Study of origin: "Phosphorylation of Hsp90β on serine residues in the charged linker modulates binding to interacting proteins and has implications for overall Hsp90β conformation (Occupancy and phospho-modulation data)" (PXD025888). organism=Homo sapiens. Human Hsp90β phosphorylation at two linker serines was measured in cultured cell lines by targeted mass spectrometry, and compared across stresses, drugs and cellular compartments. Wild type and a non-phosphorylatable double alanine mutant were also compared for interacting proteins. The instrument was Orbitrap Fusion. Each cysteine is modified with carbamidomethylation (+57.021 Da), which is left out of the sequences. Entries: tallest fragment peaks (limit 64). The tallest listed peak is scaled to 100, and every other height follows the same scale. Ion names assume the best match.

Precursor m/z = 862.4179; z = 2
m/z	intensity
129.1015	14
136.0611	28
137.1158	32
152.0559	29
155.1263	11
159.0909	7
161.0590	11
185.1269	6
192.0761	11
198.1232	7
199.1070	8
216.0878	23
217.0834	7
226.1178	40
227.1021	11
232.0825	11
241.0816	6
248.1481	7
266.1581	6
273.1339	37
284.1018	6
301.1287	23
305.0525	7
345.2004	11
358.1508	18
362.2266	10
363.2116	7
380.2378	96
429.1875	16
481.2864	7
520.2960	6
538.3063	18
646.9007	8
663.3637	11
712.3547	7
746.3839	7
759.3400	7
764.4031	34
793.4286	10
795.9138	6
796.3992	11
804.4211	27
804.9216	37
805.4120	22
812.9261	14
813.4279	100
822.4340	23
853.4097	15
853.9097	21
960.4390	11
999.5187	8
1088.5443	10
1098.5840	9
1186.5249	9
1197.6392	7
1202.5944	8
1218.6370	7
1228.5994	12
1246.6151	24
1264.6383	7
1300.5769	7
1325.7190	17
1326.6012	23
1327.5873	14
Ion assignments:
y1 +K(+8) 155.1263
y3 +PQ 380.2378
y4 +T 481.2864
y5 +G 538.3063
y7 +PE 764.4031
y13^2+ 712.3547
b2 +NW 301.1287
b3 +G 358.1508
b4 +A 429.1875
b7 +VVR(+10) 793.4286
b8 +S(ph) 960.4390
b10 +PE 1186.5249
y1-18 137.1158
y2-17 266.1581
y3-18 362.2266
y3-17 363.2116
y5-18 520.2960
y7-18 746.3839
y13-98 1325.7190
y13-98^2+ 663.3637
b2-17 284.1018
b10-98 1088.5443
b12-98 1246.6151
a2 273.1339
precursor-98^2+ 813.4279
precursor-18^2+ 853.4097
precursor-17^2+ 853.9097
int PQ-28 198.1232
int TP 199.1070
int PQ 226.1178
int PE 227.1021
immonium W 159.0909
Ranking:
* NWGAVVR(+10)S(ph)PEGTPQK(+8) (0.99)
Modifications: a heavy SILAC label on R7, phosphorylation on S8 and a heavy SILAC label on K15 | Precursor mass error: +0.2 ppm | Intensity explained: 60% | Backbone bonds with an ion: 9 of 14 | Observed mass: 1722.821 Da